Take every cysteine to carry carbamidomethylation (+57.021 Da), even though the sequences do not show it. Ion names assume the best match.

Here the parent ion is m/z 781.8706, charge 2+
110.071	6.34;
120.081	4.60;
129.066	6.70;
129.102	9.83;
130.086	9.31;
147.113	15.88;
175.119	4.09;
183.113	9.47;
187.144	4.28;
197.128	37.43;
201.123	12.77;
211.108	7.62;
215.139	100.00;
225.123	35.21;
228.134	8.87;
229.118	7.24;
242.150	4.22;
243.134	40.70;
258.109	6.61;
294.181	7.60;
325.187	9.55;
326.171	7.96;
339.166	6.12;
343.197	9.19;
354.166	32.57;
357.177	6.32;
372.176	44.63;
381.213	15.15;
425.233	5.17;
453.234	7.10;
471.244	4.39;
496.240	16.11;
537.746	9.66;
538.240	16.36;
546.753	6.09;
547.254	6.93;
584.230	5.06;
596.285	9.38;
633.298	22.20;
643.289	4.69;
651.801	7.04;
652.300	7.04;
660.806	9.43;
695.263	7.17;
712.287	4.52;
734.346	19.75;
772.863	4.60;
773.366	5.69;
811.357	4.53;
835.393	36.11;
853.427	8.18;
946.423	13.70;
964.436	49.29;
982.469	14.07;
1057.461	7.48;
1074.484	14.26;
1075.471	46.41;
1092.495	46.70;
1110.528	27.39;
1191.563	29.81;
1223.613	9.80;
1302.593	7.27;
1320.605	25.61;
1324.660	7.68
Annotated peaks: 147.113 -> y1, 294.181 -> y2, 381.213 -> y3, 496.240 -> y4, 633.298 -> y5, 734.346 -> y6, 835.393 -> y7, 964.436 -> y8, 1092.495 -> y9, 546.753 -> y9^2, 1191.563 -> y10, 596.285 -> y10^2, 1320.605 -> y11, 660.806 -> y11^2, 243.134 -> b2, 372.176 -> b3, 471.244 -> b4, 129.102 -> y1-H2O, 130.086 -> y1-NH3, 946.423 -> y8-H2O, 1074.484 -> y9-H2O, 1075.471 -> y9-NH3, 537.746 -> y9-H2O^2, 538.240 -> y9-NH3^2, 1302.593 -> y11-H2O, 651.801 -> y11-H2O^2, 652.300 -> y11-NH3^2, 225.123 -> b2-H2O, 354.166 -> b3-H2O, 453.234 -> b4-H2O, 215.139 -> a2, 772.863 -> precursor-H2O^2, 201.123 -> internal-EV-CO, 211.108 -> internal-EV-H2O, 228.134 -> internal-VQ, 229.118 -> internal-EV, 258.109 -> internal-QE, 339.166 -> internal-EVQ-H2O, 357.177 -> internal-EVQ, 110.071 -> H immonium, 120.081 -> F immonium, 547.254 -> y9^2 13C, 773.366 -> precursor-H2O^2 13C
Candidates, best first:
1. EIEVQETTHDSFK - 0.99
Modified residues: none
Elemental formula: C67H103N17O26
Theoretical neutral mass: 1561.7260 Da
Mass error: +0.4 ppm
Matched intensity: 80%
Residues the ladder does not order: E1-I2

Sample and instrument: Proteins were digested with trypsin. Setup: Orbitrap Exploris 480, HCD.